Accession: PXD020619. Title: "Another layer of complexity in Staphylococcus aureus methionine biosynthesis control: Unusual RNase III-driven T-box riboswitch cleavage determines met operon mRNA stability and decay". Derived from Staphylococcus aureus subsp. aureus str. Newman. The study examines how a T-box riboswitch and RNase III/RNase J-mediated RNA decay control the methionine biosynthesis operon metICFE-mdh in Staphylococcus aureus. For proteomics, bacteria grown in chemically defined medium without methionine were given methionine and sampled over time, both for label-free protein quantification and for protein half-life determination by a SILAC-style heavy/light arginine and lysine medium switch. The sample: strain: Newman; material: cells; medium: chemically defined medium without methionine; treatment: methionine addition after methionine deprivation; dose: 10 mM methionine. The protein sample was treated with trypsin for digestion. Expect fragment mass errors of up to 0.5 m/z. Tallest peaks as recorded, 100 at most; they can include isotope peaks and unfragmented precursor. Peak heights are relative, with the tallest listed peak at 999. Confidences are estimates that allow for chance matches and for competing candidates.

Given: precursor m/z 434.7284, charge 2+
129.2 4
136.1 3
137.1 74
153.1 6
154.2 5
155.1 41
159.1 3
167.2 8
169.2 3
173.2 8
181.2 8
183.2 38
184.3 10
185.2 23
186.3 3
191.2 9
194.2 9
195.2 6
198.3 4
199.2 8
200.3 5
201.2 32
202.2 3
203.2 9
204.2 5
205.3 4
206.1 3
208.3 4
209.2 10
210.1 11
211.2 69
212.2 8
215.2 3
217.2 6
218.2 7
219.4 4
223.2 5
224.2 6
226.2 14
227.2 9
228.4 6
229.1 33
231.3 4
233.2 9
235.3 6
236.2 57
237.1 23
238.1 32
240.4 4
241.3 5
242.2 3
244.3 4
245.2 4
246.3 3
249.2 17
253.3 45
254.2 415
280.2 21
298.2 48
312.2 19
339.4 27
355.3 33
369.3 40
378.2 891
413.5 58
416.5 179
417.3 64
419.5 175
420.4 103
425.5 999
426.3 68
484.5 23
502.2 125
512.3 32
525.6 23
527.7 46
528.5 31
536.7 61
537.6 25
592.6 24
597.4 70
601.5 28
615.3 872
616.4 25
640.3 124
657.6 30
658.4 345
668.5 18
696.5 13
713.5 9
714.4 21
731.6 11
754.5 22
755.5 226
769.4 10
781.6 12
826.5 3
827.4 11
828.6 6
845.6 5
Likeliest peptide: LPSDSDVK(+8.01) (firm)
Mods: a heavy SILAC label on K8; Molecular formula: C30[13C]6H61N7[15N]2O15; Calculated mass: 867.4429 Da; Precursor mass error: -0.8 ppm; Matched intensity: 70%; Neutral mass: 867.442 Da
Labelled peaks:
155.1,y1
183.2,a2
211.2,b2
236.2,y2-H2O
254.2,y2
280.2,b3-H2O
298.2,b3
369.3,y3
378.2,y7²⁺
425.5,precursor-H2O²⁺
597.4,b6-H2O
615.3,b6
616.4,b6+i
640.3,y6-H2O
658.4,y6
714.4,b7
755.5,y7